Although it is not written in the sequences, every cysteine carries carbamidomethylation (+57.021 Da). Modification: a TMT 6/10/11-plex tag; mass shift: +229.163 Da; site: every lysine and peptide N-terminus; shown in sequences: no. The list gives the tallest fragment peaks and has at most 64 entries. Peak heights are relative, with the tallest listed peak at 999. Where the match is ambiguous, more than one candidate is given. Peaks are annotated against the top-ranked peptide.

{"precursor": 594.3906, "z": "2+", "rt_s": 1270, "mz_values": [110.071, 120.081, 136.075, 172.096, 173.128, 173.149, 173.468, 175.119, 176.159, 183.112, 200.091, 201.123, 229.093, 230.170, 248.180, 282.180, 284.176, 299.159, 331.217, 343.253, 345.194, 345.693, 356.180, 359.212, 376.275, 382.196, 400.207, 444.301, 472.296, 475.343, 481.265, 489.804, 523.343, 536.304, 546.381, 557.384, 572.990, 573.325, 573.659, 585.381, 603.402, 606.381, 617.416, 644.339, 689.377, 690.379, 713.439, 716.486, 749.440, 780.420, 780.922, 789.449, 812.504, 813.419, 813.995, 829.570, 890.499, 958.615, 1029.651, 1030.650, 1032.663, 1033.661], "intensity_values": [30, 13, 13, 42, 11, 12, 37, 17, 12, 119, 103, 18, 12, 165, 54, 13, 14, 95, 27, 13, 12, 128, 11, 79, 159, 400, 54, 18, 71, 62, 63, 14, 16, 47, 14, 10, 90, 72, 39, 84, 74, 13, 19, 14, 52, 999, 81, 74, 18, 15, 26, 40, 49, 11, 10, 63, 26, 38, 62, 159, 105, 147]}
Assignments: 376.275 [y1 +K] | 546.381 [y3 +VA] | 603.402 [y4 +G] | 716.486 [y5 +I] | 829.570 [y6 +I] | 359.212 [b1 +E] | 472.296 [b2 +I] | 585.381 [b3 +I] | 812.504 [b6 +GVA] | 331.217 [a1] | 444.301 [a2] | 557.384 [a3] | 230.170 [whole tag]
Top candidate: EIIGVAK
Confidence: 0.70
Other contenders: EIIGAVK, 0.30
The order of two neighbouring residues is in doubt.

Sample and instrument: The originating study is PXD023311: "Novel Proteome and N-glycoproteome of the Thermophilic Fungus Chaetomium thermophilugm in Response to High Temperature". Source organism: Thermochaetoides thermophila. Experimental condition: strain: CGMCC 3.17990; material: mycelium; medium: CCM medium; time: 3 days growth; temperature: 30, 50 and 55 °C mixed in one TMT set; fraction: 10. The protein sample was treated with trypsin for digestion. Acquired on Q Exactive Plus with HCD.